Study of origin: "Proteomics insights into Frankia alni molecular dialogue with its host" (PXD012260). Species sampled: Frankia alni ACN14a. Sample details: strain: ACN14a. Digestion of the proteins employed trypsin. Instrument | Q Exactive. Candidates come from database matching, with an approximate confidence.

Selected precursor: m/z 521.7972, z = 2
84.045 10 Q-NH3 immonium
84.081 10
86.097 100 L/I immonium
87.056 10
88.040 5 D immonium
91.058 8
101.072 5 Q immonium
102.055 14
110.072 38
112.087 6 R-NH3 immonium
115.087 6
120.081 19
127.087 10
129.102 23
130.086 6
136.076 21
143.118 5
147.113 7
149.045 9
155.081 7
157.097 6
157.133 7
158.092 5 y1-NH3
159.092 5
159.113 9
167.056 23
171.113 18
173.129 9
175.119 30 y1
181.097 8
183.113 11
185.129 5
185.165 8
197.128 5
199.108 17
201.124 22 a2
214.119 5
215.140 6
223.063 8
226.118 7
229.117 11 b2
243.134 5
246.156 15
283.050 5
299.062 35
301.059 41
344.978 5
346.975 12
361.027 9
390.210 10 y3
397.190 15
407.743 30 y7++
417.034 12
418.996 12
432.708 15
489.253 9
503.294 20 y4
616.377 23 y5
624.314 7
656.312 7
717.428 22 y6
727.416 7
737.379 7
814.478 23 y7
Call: LDPTLLQSR (confident, 99%)
Modifications: none | Precursor mass error: -1.9 ppm | Explained intensity: 36% | Bond coverage: 6 of 8 | Protein: Aryl-alcohol dehydrogenase (Benzyl alcohol dehydrogenase) (BADH) (xylB, Q0RGJ0) | Location: 291-299 | Organism: Frankia alni | Neutral mass: 1041.580 Da | Order taken from the database: L1-D2, Q7-S8